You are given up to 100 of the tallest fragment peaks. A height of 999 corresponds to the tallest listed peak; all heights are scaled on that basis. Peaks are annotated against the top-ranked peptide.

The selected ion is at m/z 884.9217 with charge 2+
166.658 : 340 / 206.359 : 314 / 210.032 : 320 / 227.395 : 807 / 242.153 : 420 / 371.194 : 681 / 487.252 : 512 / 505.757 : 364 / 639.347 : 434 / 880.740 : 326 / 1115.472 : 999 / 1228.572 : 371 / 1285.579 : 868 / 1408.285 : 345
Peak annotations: y10 = 1115.472, y12 = 1285.579, b4 = 371.194, b3 = 242.153, y11 = 1228.572
Top hit: AVAEIGISYSGSDDWAK [90%]
PTMs: none
Chemical formula: C78H117N19O28
Monoisotopic mass: 1767.8315 Da
Mass error: -1.5 ppm
Protein match: DegV domain-containing protein SP_1112 (SP_1112, Q97QT7)
Position in protein: 223-239
Species: Streptococcus pneumoniae
Measured neutral mass: 1767.829 Da
Order taken from the database: A1-A3, S8-K17

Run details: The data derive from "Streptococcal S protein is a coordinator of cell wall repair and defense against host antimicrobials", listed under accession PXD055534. The biological source of the sample is Streptococcus pneumoniae D39. Experimental condition: strain: D39; material: cell lysate; medium: C+Y medium; time: exponential phase (OD600 0.2); extract: GFP-Trap pull-down. The digest was prepared with trypsin. MS/MS acquired on Orbitrap Exploris 480.